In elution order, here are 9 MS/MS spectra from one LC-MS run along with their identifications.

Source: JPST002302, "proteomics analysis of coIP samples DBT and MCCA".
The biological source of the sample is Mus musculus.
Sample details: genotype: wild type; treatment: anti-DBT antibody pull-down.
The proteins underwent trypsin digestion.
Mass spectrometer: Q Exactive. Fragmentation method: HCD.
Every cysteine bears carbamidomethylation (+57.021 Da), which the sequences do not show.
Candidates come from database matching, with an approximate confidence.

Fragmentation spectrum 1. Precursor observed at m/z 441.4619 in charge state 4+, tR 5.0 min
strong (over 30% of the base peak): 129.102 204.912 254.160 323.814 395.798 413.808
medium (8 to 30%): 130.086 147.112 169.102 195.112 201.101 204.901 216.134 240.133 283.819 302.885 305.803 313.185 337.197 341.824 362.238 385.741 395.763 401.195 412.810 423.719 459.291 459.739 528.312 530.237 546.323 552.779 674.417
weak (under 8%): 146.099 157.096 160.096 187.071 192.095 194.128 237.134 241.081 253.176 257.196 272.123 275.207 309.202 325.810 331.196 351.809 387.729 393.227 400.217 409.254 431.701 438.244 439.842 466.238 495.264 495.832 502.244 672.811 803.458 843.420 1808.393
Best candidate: RPM[+15.9949]EEDGEEKSPSKK
Match confidence: 99%
Next best: n/a
Identified fragments:
| m/z | ion |
|---|---|
| 254.160 | b2 |
| 129.102 | y1-H2O |
| 546.323 | y5 |
| 147.112 | y1 |
| 530.237 | b4 |
| 459.291 | y4 |
| 401.195 | b3 |
| 130.086 | y1-NH3 |
| 313.185 | int(KSP) |
| 337.197 | b3-CH4SO |
| 552.779 | y10 2+ |
| 528.312 | y5-H2O |
| 362.238 | y3 |
| 201.101 | b3 2+ |
| 674.417 | y6 |
| 803.458 | y7 |
| 275.207 | y2 |
| 495.264 | y9 2+ |
| 672.811 | y12-H2O 2+ |
| 466.238 | b4-CH4SO |
| 257.196 | y2-H2O |
| 237.134 | b2-NH3 |
| 192.095 | b3-H2O 2+ |
| 393.227 | y7-H2O 2+ |
| 400.217 | int(KSPS) |
| 272.123 | int(SPS) |
| 502.244 | a4 |

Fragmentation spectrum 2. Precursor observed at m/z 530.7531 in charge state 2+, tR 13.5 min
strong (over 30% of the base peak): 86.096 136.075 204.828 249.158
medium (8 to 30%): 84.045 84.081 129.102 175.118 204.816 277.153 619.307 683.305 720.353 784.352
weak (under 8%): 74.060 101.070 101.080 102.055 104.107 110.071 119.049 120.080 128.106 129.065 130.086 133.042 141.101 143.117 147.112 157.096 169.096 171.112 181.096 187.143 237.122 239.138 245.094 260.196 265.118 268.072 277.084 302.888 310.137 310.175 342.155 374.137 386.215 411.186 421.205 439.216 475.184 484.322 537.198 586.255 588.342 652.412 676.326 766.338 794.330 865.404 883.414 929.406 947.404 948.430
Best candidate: IYTPM[+15.9949]EYK
Match confidence: 99%
Next best: n/a
Identified fragments:
| m/z | ion |
|---|---|
| 86.096 | imm(L/I) |
| 136.075 | imm(Y) |
| 249.158 | a2 |
| 683.305 | y5 |
| 129.102 | y1-H2O |
| 619.307 | y5-CH4SO |
| 277.153 | b2 |
| 784.352 | y6 |
| 84.081 | imm(K-NH3) |
| 720.353 | y6-CH4SO |
| 84.045 | imm(E-H2O) |
| 310.175 | y2 |
| 147.112 | y1 |
| 374.137 | int(PM[+15.9949]E) |
| 883.414 | y7-CH4SO |
| 102.055 | imm(E) |
| 245.094 | int(PM[+15.9949]) |
| 342.155 | y5 2+ |
| 130.086 | y1-NH3 |
| 929.406 | y7-H2O |
| 421.205 | y3-H2O |
| 586.255 | y4 |
| 265.118 | int(YT) |
| 537.198 | int(PM[+15.9949]EY) |
| 475.184 | int(TPM[+15.9949]E) |
| 439.216 | y3 |
| 237.122 | int(YT-CO) |
| 947.404 | y7 |
| 766.338 | y6-H2O |
| 74.060 | imm(T) |
| 277.084 | int(M[+15.9949]E) |

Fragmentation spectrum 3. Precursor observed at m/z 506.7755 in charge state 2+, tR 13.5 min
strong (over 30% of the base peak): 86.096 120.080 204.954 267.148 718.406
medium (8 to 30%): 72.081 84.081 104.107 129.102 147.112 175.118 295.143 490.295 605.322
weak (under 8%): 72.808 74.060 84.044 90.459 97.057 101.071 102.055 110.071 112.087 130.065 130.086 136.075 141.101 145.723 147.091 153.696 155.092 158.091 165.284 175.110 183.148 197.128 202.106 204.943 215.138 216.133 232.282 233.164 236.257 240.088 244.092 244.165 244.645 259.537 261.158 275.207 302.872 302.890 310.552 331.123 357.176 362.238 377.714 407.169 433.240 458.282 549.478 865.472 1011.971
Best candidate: FFIDQSKK
Match confidence: 99%
Next best: n/a
Identified fragments:
| m/z | ion |
|---|---|
| 120.080 | imm(F) |
| 267.148 | a2 |
| 86.096 | imm(L/I) |
| 718.406 | y6 |
| 129.102 | y1-H2O |
| 84.081 | imm(K-NH3) |
| 605.322 | y5 |
| 295.143 | b2 |
| 147.112 | y1 |
| 490.295 | y4 |
| 865.472 | y7 |
| 84.044 | imm(Q-NH3) |
| 130.086 | y1-NH3 |
| 216.133 | int(SK) |
| 362.238 | y3 |
| 275.207 | y2 |
| 101.071 | imm(Q) |
| 357.176 | int(IDQ) |
| 261.158 | int(FI) |
| 233.164 | int(FI-CO) |
| 433.240 | y7 2+ |
| 244.092 | int(DQ) |
| 331.123 | int(DQS) |

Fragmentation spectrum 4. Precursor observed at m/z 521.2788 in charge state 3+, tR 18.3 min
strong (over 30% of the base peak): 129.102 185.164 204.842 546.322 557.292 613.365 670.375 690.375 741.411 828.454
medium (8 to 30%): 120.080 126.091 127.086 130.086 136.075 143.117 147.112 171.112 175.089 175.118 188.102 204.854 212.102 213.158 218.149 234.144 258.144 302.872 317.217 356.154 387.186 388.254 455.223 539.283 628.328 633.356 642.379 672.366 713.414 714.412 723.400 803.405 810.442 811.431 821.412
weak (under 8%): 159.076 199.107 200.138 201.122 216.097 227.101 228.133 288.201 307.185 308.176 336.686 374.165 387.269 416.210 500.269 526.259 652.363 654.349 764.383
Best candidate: [+42.0106]-KSEIGIAMGSGTAVAK
Match confidence: 85%
Next best: K[+42.0106]SEIGIAMGSGTAVAK - 15%
Identified fragments for the leading candidate:
| m/z | ion |
|---|---|
| 690.375 | y8 |
| 741.411 | b7 |
| 670.375 | b6 |
| 129.102 | y1-H2O |
| 557.292 | b5 |
| 546.322 | y6 |
| 147.112 | y1 |
| 218.149 | y2 |
| 672.366 | y8-H2O |
| 633.356 | y7 |
| 642.379 | a6 |
| 803.405 | y9-H2O |
| 171.112 | b1 |
| 821.412 | y9 |
| 317.217 | y3 |
| 130.086 | y1-NH3 |
| 713.414 | a7 |
| 388.254 | y4 |
| 143.117 | a1 |
| 723.400 | b7-H2O |
| 539.283 | b5-H2O |
| 258.144 | b2 |
| 387.186 | b3 |
| 200.138 | y2-H2O |
| 308.176 | y7-H2O 2+ |
| 652.363 | b6-H2O |
| 336.686 | y8-H2O 2+ |
| 500.269 | b4 |
| 201.122 | y2-NH3 |

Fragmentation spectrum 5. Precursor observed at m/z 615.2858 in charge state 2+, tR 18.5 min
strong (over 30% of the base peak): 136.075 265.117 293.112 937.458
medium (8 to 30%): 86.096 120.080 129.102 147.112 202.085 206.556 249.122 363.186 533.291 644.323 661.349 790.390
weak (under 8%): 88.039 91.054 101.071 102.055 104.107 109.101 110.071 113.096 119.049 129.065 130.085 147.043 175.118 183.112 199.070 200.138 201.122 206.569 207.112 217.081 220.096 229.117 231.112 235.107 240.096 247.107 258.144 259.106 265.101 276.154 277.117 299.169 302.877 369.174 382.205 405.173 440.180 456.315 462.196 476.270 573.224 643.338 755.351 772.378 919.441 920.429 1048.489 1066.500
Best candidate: YEFEQGLSEK
Match confidence: 99%
Next best: n/a
Identified fragments:
| m/z | ion |
|---|---|
| 136.075 | imm(Y) |
| 265.117 | a2 |
| 937.458 | y8 |
| 293.112 | b2 |
| 120.080 | imm(F) |
| 86.096 | imm(L/I) |
| 363.186 | y3 |
| 533.291 | y5 |
| 790.390 | y7 |
| 661.349 | y6 |
| 644.323 | y6-NH3 |
| 147.112 | y1 |
| 249.122 | int(EF-CO) |
| 129.102 | y1-H2O |
| 102.055 | imm(E) |
| 1066.500 | y9 |
| 277.117 | int(EF) |
| 130.085 | y1-NH3 |
| 643.338 | y6-H2O |
| 772.378 | y7-H2O |
| 1048.489 | y9-H2O |
| 476.270 | y4 |
| 258.144 | y2-H2O |
| 101.071 | imm(Q) |
| 299.169 | int(QGL) |
| 276.154 | y2 |
| 462.196 | int(FEQG) |
| 919.441 | y8-H2O |
| 259.106 | int(EF-H2O) |
| 199.070 | int(SE-H2O) |
| 920.429 | y8-NH3 |
| 440.180 | b3 |
| 201.122 | int(LS) |
| 405.173 | int(FEQ) |
| 217.081 | int(SE) |
| 183.112 | int(LS-H2O) |

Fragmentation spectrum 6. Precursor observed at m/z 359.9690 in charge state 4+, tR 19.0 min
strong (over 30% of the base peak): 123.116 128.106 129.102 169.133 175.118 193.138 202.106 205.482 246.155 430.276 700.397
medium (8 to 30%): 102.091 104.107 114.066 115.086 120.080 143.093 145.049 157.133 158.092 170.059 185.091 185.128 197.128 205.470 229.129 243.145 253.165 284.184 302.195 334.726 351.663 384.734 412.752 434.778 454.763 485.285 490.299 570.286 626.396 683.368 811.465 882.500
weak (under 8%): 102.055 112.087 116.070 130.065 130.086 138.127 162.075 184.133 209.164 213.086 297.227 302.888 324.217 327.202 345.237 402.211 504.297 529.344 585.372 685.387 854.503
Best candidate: [+42.0106]-LREELKPVALAR
Match confidence: 98%
Next best: n/a
Identified fragments:
| m/z | ion |
|---|---|
| 246.155 | y2 |
| 175.118 | y1 |
| 430.276 | y4 |
| 128.106 | a1 |
| 570.286 | b4 |
| 811.465 | b6 |
| 229.129 | y2-NH3 |
| 158.092 | y1-NH3 |
| 683.368 | b5 |
| 626.396 | y6 |
| 490.299 | y9-NH3 2+ |
| 454.763 | b7 2+ |
| 102.055 | imm(E) |
| 504.297 | b8 2+ |
| 112.087 | imm(R-NH3) |
| 529.344 | y5 |

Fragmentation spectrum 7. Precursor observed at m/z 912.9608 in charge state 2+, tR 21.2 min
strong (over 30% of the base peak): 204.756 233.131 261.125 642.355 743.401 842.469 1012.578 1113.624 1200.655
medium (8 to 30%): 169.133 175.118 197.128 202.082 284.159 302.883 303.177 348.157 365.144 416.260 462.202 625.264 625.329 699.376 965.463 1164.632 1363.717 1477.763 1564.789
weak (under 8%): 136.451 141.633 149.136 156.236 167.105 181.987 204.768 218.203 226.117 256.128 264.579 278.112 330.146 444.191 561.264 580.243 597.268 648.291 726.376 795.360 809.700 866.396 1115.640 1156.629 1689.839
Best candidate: M[+15.9949]LSNYSTVAVTPEIQR
Match confidence: 99%
Next best: n/a
Identified fragments:
| m/z | ion |
|---|---|
| 743.401 | y6 |
| 642.355 | y5 |
| 1200.655 | y11 |
| 233.131 | a2 |
| 261.125 | b2 |
| 842.469 | y7 |
| 1113.624 | y10 |
| 1012.578 | y9 |
| 1564.789 | y14 |
| 1477.763 | y13 |
| 1363.717 | y12 |
| 625.264 | b5 |
| 175.118 | y1 |
| 416.260 | y3 |
| 348.157 | b3 |
| 284.159 | b3-CH4SO |
| 365.144 | int(SNY) |
| 625.329 | y5-NH3 |
| 197.128 | b2-CH4SO |
| 303.177 | y2 |
| 202.082 | int(SN) |
| 462.202 | b4 |
| 561.264 | b5-CH4SO |
| 597.268 | a5 |
| 444.191 | b4-H2O |
| 330.146 | b3-H2O |
| 278.112 | int(NY) |
| 726.376 | y6-NH3 |

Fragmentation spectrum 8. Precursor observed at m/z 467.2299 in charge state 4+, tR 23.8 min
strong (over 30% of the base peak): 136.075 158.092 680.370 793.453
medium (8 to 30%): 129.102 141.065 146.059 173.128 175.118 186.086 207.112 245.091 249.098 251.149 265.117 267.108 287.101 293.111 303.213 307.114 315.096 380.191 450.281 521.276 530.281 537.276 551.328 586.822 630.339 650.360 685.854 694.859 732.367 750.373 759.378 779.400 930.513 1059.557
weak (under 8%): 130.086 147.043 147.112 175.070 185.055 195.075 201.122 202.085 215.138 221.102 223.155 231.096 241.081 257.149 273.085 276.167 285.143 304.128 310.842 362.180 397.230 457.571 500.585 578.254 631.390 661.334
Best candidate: NAYEESLEHLETFKR
Match confidence: 99%
Next best: n/a
Identified fragments:
| m/z | ion |
|---|---|
| 136.075 | imm(Y) |
| 680.370 | y5 |
| 793.453 | y6 |
| 158.092 | a2 |
| 175.118 | y1 |
| 551.328 | y4 |
| 265.117 | int(YE-CO) |
| 630.339 | y10 2+ |
| 930.513 | y7 |
| 521.276 | y8-H2O 2+ |
| 750.373 | y12-H2O 2+ |
| 173.128 | int(SL-CO) |
| 530.281 | y8 2+ |
| 685.854 | y11-H2O 2+ |
| 694.859 | y11 2+ |
| 759.378 | y12 2+ |
| 267.108 | int(EH) |
| 450.281 | y3 |
| 186.086 | b2 |
| 249.098 | int(EH-H2O) |
| 251.149 | int(HL) |
| 1059.557 | y8 |
| 303.213 | y2 |
| 293.111 | int(YE) |
| 380.191 | y12 4+ |
| 586.822 | y9 2+ |
| 276.167 | y4 2+ |
| 223.155 | int(HL-CO) |
| 201.122 | int(SL) |
| 397.230 | y6 2+ |
| 231.096 | int(ET) |
| 310.842 | y7 3+ |

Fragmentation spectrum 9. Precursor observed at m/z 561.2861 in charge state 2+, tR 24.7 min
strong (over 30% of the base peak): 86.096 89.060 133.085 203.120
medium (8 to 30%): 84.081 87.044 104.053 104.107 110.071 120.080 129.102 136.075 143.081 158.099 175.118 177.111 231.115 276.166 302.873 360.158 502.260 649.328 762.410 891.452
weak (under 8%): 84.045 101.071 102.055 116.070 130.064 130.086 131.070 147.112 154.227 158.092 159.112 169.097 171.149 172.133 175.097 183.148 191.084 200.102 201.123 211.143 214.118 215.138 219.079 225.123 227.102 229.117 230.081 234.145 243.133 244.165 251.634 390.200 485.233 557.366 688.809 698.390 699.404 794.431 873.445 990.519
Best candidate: MVELFPETR
Match confidence: 99%
Next best: n/a
Identified fragments:
| m/z | ion |
|---|---|
| 86.096 | imm(L/I) |
| 203.120 | a2 |
| 891.452 | y7 |
| 502.260 | y4 |
| 649.328 | y5 |
| 762.410 | y6 |
| 120.080 | imm(F) |
| 231.115 | b2 |
| 104.053 | imm(M) |
| 276.166 | y2 |
| 175.118 | y1 |
| 360.158 | b3 |
| 84.045 | imm(E-H2O) |
| 102.055 | imm(E) |
| 485.233 | y4-NH3 |
| 251.634 | y4 2+ |
| 873.445 | y7-H2O |
| 158.092 | y1-NH3 |
| 390.200 | int(ELF) |
| 990.519 | y8 |